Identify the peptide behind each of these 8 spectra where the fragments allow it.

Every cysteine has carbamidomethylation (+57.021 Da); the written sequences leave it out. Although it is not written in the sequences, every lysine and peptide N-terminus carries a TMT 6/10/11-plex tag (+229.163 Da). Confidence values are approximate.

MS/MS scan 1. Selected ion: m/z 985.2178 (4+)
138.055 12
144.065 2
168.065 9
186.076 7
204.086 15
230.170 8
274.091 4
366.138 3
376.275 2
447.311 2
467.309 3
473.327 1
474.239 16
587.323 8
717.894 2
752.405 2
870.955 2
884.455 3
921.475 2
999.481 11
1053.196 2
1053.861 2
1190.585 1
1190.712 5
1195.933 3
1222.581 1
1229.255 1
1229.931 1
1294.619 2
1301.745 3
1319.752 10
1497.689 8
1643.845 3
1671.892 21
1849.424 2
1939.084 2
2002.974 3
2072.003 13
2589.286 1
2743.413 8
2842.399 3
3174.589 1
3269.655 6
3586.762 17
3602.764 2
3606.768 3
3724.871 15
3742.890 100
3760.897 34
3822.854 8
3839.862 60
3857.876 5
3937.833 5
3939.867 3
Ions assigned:
230.170  tag ion
376.275  y1
447.311  y2
467.309  y4++
474.239  b2
587.323  b3
717.894  y9++
752.405  y10-H3PO4++
884.455  b6
1190.712  y7
1301.745  y8-H2O
1319.752  y8
1671.892  y12-H3PO4
2842.399  y20-H3PO4
Rank 1: EDLPAENGETKTEES[+79.9663]PAS[+79.9663]DEAGEKEAK
Probability: 65%
Alternative assignments: EDLPAENGETKT[+79.9663]EESPAS[+79.9663]DEAGEKEAK (confidence 10%); EDLPAENGET[+79.9663]KTEESPAS[+79.9663]DEAGEKEAK (confidence 10%)
The fragments leave the site open.

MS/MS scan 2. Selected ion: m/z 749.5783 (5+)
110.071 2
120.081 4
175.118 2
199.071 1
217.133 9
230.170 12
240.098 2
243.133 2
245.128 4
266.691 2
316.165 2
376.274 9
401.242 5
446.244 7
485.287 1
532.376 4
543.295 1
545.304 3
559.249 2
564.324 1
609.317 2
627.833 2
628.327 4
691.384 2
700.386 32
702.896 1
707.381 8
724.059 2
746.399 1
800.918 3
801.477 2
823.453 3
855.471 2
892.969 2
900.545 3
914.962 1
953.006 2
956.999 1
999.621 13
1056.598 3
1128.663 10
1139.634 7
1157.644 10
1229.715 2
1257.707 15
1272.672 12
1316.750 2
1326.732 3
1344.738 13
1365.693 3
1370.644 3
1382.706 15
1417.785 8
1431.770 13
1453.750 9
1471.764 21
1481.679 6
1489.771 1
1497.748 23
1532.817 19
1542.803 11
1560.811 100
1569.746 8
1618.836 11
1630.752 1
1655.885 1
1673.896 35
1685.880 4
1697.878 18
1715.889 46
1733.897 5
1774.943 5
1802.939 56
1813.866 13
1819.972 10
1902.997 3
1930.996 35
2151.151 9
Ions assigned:
120.081  imm F
217.133  PF-CO internal
230.170  tag ion
243.133  EL internal
245.128  PF internal
266.691  y2++
316.165  PFA internal
376.274  y1
401.242  y5++
446.244  b2
485.287  y7-H3PO4++
532.376  y2
543.295  b3
559.249  PFAQD internal
707.381  b9-H2O++
801.477  y5
892.969  b12-H2O++
900.545  y6
956.999  b13-H2O++
999.621  b5
1056.598  y8-H3PO4
1128.663  b6
1157.644  y9-H3PO4
1229.715  a7
1257.707  b7
1272.672  y10-H3PO4
1316.750  a8
1326.732  b8-H2O
1344.738  b8
1370.644  y10
1431.770  b9
1471.764  y12-H3PO4
1481.679  y11-NH3
1532.817  a10
1542.803  b10-H2O
1560.811  b10
1569.746  y12
1618.836  y13-H3PO4
1655.885  b11-H2O
1673.896  b11
1715.889  y14-H3PO4
1774.943  a12
1802.939  b12
1813.866  y14
1902.997  a13
1930.996  b13
Rank 1: SEPVKEESSELEQPFAQDTSS[+79.9663]VGPDRK
Probability: 85%
Alternative assignments: SEPVKEESSELEQPFAQDTS[+79.9663]SVGPDRK (confidence 10%)
The fragments leave the site open.

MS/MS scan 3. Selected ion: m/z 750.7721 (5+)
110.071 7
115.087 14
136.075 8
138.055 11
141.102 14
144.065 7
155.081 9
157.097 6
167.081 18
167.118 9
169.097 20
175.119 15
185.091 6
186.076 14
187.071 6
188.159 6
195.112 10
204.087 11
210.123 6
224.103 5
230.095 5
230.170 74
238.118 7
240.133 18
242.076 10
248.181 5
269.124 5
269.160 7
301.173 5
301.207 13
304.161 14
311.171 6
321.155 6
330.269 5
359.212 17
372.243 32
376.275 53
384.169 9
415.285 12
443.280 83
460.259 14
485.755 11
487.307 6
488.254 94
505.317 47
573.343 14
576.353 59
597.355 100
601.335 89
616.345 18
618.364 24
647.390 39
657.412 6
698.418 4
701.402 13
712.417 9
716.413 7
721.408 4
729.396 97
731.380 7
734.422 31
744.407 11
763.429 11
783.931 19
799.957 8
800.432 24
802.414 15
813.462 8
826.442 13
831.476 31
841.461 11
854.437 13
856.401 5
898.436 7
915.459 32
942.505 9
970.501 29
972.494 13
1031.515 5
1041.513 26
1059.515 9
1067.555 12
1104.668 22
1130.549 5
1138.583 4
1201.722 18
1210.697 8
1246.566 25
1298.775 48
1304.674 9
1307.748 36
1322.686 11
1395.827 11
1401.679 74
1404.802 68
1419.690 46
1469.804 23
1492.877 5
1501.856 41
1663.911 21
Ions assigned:
230.170  tag ion
240.133  APA internal
311.171  APAA internal
359.212  b1
376.275  y1
460.259  a2
487.307  y2-H2O
488.254  b2
505.317  y2
573.343  a3
576.353  y3
601.335  b3
616.345  KEE internal
647.390  y4
701.402  a4
712.417  PAADK internal
716.413  y5-H2O
729.396  b4
731.380  DKEE internal
734.422  y5
800.432  b5
813.462  y6-H2O
831.476  y6
841.461  PAADKE internal
915.459  y18++
Rank 1: EELQANGS[+79.9663]APAADKEEPAAAGSGAASPSAAEK
Probability: 65%
Alternative assignments: EELQANGSAPAADKEEPAAAGSGAAS[+79.9663]PSAAEK (confidence 25%)
The fragments leave the site open.

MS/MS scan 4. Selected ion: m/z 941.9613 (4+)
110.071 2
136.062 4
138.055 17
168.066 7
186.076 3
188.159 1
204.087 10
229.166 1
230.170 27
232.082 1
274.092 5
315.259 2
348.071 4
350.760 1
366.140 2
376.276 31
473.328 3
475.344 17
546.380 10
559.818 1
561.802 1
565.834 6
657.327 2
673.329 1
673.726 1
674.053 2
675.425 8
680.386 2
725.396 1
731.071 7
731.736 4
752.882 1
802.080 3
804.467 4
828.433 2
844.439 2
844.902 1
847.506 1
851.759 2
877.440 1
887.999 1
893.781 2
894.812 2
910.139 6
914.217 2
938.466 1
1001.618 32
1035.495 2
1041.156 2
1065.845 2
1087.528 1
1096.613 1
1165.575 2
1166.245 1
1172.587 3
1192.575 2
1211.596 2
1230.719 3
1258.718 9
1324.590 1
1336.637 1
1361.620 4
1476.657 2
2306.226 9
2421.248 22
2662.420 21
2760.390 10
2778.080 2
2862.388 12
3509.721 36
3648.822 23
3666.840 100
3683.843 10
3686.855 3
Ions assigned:
230.170  tag ion
315.259  a1
350.760  b2++
376.276  y1
475.344  y2
546.380  y3
565.834  b5++
673.726  b11+++
675.425  y4
680.386  b7++
731.071  b13+++
804.467  y5
893.781  b17+++
1001.618  b4
1230.719  a6
1258.718  b6
1361.620  y10-H3PO4
1476.657  y11-H3PO4
2306.226  b14
2421.248  b15
Rank 1: IKWDEQTSNTKGDDDEES[+79.9663]DEEAVK
Probability: 98%

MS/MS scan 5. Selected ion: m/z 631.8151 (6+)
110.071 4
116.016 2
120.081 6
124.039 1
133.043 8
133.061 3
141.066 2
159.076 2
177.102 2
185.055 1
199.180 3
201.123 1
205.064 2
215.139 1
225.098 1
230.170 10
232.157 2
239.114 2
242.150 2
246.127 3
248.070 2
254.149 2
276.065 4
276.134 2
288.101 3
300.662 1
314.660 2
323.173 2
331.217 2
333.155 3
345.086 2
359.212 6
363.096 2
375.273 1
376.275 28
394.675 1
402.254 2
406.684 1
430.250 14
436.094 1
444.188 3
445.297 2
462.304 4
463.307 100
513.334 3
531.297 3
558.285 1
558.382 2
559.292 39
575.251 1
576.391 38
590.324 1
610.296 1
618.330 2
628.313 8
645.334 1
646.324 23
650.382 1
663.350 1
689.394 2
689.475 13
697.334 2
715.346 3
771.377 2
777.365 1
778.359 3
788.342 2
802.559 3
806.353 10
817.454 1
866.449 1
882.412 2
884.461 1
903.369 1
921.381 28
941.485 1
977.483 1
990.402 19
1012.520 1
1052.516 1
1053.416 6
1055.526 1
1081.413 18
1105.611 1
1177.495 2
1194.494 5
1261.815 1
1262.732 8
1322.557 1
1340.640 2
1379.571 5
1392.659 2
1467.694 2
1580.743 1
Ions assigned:
110.071  imm H
120.081  imm F
133.043  imm C(cam)
141.066  GT-H2O internal
159.076  GT internal
201.123  SL internal
205.064  GM[+15.9949] internal
215.139  LT internal
225.098  HS internal
230.170  tag ion
232.157  y2++
239.114  TH internal
242.150  LQ internal
248.070  SC internal
276.065  CD internal
276.134  FQ internal
331.217  a1
333.155  QGF internal
345.086  SCD-H2O internal
359.212  b1
363.096  SCD internal
376.275  y1
402.254  a2
430.250  b2
436.094  CDC internal
445.297  y2-H2O
463.307  y2
531.297  a3
558.382  y3-H2O
559.292  b3
576.391  y3
618.330  a4
628.313  b4-H2O
646.324  b4
689.475  y4
778.359  a5
788.342  b5-H2O
802.559  y5
806.353  b5
903.369  b6-H2O
921.381  b6
1053.416  a7
1081.413  b7
1194.494  b8
1322.557  b9
1379.571  b10
Rank 1: EAESCDCLQGFQLTHSLGGGTGSGM[+15.9949]GTLLISK
Probability: 45%
Alternative assignments: EAESCDCLQGFQLTHSLGGGTGSGM[+15.9949]GTLLLSK (confidence 45%)
These differ only by I and L, which have the same mass.

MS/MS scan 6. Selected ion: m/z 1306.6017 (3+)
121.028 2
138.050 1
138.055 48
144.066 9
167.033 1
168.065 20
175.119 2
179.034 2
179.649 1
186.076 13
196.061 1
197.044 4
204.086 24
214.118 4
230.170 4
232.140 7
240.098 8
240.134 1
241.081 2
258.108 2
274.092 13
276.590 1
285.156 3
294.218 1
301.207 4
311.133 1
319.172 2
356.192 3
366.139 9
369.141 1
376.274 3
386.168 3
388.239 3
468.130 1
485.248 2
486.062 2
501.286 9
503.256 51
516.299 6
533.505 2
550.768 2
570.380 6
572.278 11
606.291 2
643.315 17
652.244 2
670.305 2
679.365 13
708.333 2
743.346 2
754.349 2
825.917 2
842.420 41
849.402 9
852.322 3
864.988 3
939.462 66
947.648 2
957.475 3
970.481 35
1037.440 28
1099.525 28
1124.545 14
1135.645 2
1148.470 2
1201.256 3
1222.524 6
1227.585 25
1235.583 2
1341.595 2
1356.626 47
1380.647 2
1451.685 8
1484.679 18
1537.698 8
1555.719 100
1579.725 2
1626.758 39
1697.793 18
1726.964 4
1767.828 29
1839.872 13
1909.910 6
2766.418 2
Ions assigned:
175.119  y1
214.118  AAA internal
230.170  tag ion
232.140  y2
240.098  QE-H2O internal
258.108  QE internal
285.156  AAAA internal
301.207  b1
319.172  y3
386.168  QEQ internal
388.239  b2
485.248  y5-H2O
503.256  y5
516.299  b3
572.278  y6-H3PO4
643.315  y7-H3PO4
652.244  y6-H2O
679.365  b4
842.420  b5
852.322  y8-NH3
939.462  y10-H3PO4
970.481  b6
1037.440  y10
1099.525  b7
1124.545  y12-H3PO4
1148.470  y11-NH3
1222.524  y12
1227.585  b8
1356.626  b9
1451.685  y15-H3PO4
1484.679  b10
1537.698  b11-H2O
1555.719  b11
1626.758  b12
1697.793  b13
1767.828  y18-H3PO4
1839.872  b15
1909.910  y20-H3PO4
Rank 1: ASQYYQEQEQAAAAAAAASTQAQQGQPAQAS[+79.9663]PSSGR
Probability: 99%

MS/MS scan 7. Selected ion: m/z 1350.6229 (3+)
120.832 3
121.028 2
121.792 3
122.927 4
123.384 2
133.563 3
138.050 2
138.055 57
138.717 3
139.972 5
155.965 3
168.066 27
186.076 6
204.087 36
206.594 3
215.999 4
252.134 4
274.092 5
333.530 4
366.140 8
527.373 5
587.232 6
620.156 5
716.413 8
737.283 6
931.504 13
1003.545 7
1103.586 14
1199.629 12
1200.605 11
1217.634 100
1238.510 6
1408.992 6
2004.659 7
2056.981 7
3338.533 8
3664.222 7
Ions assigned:
252.134  PPG internal
716.413  b5
931.504  b7
1103.586  b9
1199.629  b10-H2O
1200.605  b10-NH3
1217.634  b10
Rank 1: SLTGQNTATNPPGLTGVSFSSSSSSSSSSSPSNENATSNS
Probability: 60%

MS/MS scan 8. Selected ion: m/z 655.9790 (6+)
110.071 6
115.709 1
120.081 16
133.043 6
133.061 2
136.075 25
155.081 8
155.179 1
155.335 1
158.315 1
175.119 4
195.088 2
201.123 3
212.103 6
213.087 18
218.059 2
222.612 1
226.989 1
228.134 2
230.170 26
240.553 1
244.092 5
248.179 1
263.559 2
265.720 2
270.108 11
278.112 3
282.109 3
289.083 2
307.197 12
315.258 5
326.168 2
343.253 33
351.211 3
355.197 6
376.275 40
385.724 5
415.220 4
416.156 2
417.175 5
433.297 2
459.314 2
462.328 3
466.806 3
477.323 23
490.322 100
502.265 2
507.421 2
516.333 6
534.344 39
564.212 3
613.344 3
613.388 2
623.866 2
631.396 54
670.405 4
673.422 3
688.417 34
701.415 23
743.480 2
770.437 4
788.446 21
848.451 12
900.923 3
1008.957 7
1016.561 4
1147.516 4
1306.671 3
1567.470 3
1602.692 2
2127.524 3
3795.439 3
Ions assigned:
110.071  imm H
120.081  imm F
133.043  imm C(cam)
136.075  imm Y
155.081  GP internal
195.088  HG internal
201.123  SL internal
212.103  PN internal
213.087  PD internal
218.059  CG internal
228.134  NI internal
230.170  tag ion
244.092  DQ internal
270.108  GPD internal
278.112  YN internal
307.197  y4-H2O++
315.258  a1
326.168  PDI internal
343.253  b1
376.275  y1
417.175  FGPD internal
459.314  y2-H2O
462.328  a2
477.323  y2
490.322  b2
516.333  y3-H2O
534.344  y3
613.388  y4-H2O
631.396  y4
670.405  y5-H2O
673.422  a4
688.417  y5
701.415  b4
770.437  b5-H2O
788.446  b5
848.451  y6
900.923  b14++
1008.957  b16++
1016.561  b7
1147.516  b18++
Rank 1: LFPNSLDQTDMHGDSEYNIM[+15.9949]FGPDICGPGTK
Probability: 90%

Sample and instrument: The sample comes from Homo sapiens. Urea lysis, reduction/alkylation, trypsin digestion, TMT 10-plex labelling, high-pH reversed-phase fractionation (24 global, 12 Fe3+-IMAC phospho fractions), nano C18 LC on Q Exactive, data-dependent HCD top 12. Proteins were cut into peptides with trypsin. Acquisition instrument: Q Exactive. Fragment peaks have been charge-reduced to 1+ wherever their charge could be determined.